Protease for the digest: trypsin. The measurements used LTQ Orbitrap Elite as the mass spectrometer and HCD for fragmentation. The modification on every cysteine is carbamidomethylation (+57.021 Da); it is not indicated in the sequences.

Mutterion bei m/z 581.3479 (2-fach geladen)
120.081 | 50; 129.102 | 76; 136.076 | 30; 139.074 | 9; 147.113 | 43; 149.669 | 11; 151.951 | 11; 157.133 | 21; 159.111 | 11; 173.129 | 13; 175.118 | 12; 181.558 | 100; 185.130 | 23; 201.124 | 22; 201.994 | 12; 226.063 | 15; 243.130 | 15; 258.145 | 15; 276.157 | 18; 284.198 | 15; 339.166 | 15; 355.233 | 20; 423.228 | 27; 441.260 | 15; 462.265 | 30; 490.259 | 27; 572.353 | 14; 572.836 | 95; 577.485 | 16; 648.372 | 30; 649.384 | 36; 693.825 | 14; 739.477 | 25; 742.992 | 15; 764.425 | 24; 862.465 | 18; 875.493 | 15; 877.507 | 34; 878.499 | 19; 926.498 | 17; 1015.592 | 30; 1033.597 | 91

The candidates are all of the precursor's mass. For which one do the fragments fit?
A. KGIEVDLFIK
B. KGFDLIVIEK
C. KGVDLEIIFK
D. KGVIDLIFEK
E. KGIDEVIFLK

Select D (KGVIDLIFEK). Matched ions (b and y): 3 for A, 4 for B, 5 for C, 9 for D and 3 for E.

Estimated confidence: secure
Matched peaks:
y1+ 147.113
y2+ 276.157
y3+ 423.228
y5+ 649.384
y6+ 764.425
y7+ 877.507
y9+ 1033.597
b7+ 739.477
b9+ 1015.592
y1-H2O+ 129.102
y2-H2O+ 258.145
p-H2O++ 572.353
p-NH3++ 572.836
immonium F 120.081